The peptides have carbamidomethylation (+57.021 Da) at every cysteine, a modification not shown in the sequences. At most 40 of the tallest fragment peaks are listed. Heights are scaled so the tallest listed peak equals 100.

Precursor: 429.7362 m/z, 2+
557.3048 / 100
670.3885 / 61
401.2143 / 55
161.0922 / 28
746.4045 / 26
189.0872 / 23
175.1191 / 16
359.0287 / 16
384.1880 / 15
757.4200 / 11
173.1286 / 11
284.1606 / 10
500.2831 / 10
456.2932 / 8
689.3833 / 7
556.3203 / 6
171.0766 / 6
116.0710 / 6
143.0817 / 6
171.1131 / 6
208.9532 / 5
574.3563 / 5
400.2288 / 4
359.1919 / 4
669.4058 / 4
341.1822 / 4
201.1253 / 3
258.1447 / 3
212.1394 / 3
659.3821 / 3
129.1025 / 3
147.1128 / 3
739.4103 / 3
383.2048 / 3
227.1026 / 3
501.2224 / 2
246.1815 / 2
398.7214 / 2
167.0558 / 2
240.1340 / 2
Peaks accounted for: 161.0922 [a2]; 171.0766 [b2-H2O]; 171.1131 [int. LG]; 173.1286 [int. SL-CO]; 175.1191 [y1]; 189.0872 [b2]; 201.1253 [int. SL]; 227.1026 [int. PQ[Deamidated]]; 240.1340 [int. SLG-H2O]; 258.1447 [int. SLG]; 284.1606 [b3-H2O]; 341.1822 [b4-H2O]; 359.1919 [b4]; 383.2048 [y3-H2O]; 384.1880 [y3-NH3]; 401.2143 [y3]; 500.2831 [y4]; 557.3048 [y5]; 670.3885 [y6]; 739.4103 [y7-H2O]; 757.4200 [y7]
Call: TSLGVPQ[Deamidated]R
Confidence: 99%
Mods: deamidation on Q7 | Formula: C36H63N11O13 | Calculated mass: 857.4607 Da | Precursor mass error: -3.3 ppm | Explained intensity: 77% | Backbone bonds with an ion: 6 of 7

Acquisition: The analysed material came from Homo sapiens. Protease: trypsin. Fragmentation mode: HCD.